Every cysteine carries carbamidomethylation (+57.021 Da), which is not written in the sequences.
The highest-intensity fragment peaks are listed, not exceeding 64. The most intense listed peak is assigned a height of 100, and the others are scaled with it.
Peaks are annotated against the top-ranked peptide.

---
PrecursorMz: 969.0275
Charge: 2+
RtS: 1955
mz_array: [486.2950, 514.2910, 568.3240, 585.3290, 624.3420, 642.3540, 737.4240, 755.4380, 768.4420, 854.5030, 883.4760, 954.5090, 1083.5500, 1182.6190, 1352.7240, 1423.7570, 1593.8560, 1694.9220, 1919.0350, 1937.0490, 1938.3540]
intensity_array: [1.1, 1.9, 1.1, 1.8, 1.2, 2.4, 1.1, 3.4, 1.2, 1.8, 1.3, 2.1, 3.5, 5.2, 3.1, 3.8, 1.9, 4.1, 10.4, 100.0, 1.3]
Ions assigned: 768.4420 (y7); 883.4760 (y8); 954.5090 (y9); 1083.5500 (y10); 1182.6190 (y11); 1352.7240 (y13); 1423.7570 (y14); 1593.8560 (y16); 1694.9220 (y17); 514.2910 (b5); 585.3290 (b6); 642.3540 (b7); 755.4380 (b8); 854.5030 (b9); 624.3420 (b7-H2O); 737.4240 (b8-H2O); 486.2950 (a5); 1937.0490 (precursor)
What it could be:
1. ELTGLAGIVEADNHALSVK | 99%
PTMs: none
Theoretical neutral mass: 1936.0266 Da
Mass error: +7.2 ppm
Bond coverage: 10 of 18
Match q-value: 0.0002
Measured neutral mass: 1936.040 Da
Order taken from the database: E1-L2, G4-L5, N13-K19

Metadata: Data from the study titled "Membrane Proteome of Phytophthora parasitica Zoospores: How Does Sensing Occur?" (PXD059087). Source organism: Phytophthora nicotianae. The sample: material: zoospore flagella membrane fraction; time: zoospore stage; medium: V8 liquid medium, then 2% water agar for 7 days, zoospores released in water; extract: membrane-enriched (Mem-PER), SDS-PAGE gel band in-gel tryptic digest. The sample was digested using trypsin. The mass spectrometer was timsTOF Pro.